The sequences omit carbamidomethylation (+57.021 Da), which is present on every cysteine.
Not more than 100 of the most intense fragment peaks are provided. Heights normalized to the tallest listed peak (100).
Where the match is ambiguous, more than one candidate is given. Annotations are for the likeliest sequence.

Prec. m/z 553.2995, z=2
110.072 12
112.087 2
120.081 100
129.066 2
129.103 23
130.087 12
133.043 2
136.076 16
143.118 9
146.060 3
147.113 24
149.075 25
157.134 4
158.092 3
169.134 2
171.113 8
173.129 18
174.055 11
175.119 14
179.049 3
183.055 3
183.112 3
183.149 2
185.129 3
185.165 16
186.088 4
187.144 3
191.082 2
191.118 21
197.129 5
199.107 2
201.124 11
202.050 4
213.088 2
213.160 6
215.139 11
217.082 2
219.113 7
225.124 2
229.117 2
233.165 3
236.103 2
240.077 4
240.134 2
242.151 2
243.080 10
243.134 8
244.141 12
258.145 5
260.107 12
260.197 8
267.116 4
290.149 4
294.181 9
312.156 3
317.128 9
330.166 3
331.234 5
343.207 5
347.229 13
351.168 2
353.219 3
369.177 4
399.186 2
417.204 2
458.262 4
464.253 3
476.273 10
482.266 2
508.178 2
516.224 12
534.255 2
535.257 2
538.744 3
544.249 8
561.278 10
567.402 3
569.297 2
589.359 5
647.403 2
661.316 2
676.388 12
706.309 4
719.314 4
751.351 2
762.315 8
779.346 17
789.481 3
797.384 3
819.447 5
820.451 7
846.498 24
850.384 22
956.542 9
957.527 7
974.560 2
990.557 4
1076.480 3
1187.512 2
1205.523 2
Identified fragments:
  846.498 y8
  147.113 y1
  129.103 y1-18
  347.229 y3
  676.388 y6
  260.107 b2
  130.087 y1-17
  476.273 y4
  243.080 b2-17
  956.542 y9-18
  317.128 b3
  260.197 y2
  957.527 y9-17
  589.359 y5
  258.145 int(GLS)
  458.262 y4-18
  330.166 int(SIE)
  312.156 int(SIE-18)
  789.481 y7
  974.560 y9
  240.134 int(GLS-18)
Putative peptide: MQGLSIESLK - 50%; else MQGLSLESLK - 50%
Measured neutral mass: 1104.584 Da

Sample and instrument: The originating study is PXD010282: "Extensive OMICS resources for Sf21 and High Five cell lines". The study covers Spodoptera frugiperda and Trichoplusia ni. The sample: strain: Sf21; material: cells; extract: tryptic peptides, high pH reversed-phase prefractionated; method: MaxQuant Andromeda peak list, HCD FTMS. For digestion, trypsin was used. Note that fragments of known charge are reported as if singly charged.